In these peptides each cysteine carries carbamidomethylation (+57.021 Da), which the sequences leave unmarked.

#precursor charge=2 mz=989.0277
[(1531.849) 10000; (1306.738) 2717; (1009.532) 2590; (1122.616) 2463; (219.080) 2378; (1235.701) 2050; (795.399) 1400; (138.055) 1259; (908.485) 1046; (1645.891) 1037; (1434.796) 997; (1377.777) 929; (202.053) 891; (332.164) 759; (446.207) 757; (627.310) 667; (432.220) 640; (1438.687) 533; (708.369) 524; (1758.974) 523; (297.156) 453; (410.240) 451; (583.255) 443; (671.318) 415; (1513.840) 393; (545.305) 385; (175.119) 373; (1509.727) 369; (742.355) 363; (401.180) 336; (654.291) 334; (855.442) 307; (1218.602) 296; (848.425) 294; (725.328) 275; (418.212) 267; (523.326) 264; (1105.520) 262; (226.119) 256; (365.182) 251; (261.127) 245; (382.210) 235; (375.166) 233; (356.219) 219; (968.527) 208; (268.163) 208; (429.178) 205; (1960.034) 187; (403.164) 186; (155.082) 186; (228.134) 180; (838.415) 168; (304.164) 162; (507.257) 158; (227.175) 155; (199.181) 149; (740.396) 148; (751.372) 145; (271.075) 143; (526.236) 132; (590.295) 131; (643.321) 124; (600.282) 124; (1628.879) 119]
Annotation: 155.082: b2-CH4SO; 175.119: y1; 199.181: int(LL-CO); 219.080: b2; 226.119: int(PGA); 227.175: int(LL); 228.134: int(LN); 261.127: int(M[+15.9949]L); 268.163: b3-CH4SO; 297.156: int(PGAA); 304.164: y2; 332.164: b3; 382.210: b4-CH4SO; 410.240: int(PGAAL); 418.212: a4; 429.178: b4-NH3; 432.220: y4; 446.207: b4; 523.326: int(PGAALL); 526.236: b5-NH3; 545.305: y5; 583.255: b6-NH3; 600.282: b6; 643.321: a7; 654.291: b7-NH3; 671.318: b7; 708.369: y6; 725.328: b8-NH3; 742.355: b8; 795.399: y7; 838.415: b9-NH3; 855.442: b9; 908.485: y8; 968.527: b10; 1009.532: y9; 1122.616: y10; 1235.701: y11; 1306.738: y12; 1377.777: y13; 1434.796: y14; 1513.840: y15-H2O; 1531.849: y15; 1628.879: y16-NH3; 1645.891: y16; 1758.974: y17
Matches:
1. AM[+15.9949]LNPGAALLTLSYLGAER (confidence 0.99)
PTMs: oxidation on M2 | Monoisotopic mass: 1976.0401 Da | Matched intensity: 85% | Backbone bonds with an ion: 16 of 18 | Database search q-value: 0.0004 | Order not fixed by the main ion series: A1-M2, G16-A17

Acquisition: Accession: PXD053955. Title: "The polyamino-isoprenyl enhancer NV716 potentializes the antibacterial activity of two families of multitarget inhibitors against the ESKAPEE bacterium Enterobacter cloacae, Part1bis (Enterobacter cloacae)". The sample under study is from Enterobacter cloacae. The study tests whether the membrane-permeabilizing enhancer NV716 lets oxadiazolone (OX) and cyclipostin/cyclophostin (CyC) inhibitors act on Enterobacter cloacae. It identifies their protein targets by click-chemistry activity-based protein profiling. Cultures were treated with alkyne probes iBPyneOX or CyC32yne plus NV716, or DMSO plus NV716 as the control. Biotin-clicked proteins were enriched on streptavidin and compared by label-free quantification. Experimental condition: strain: ATCC 23355; material: cell lysate; extract: streptavidin enrichment of click-labelled proteins. The proteins underwent trypsin digestion. Data acquired on Q Exactive Plus. The software merged each recognised isotope cluster into one peak at charge 1.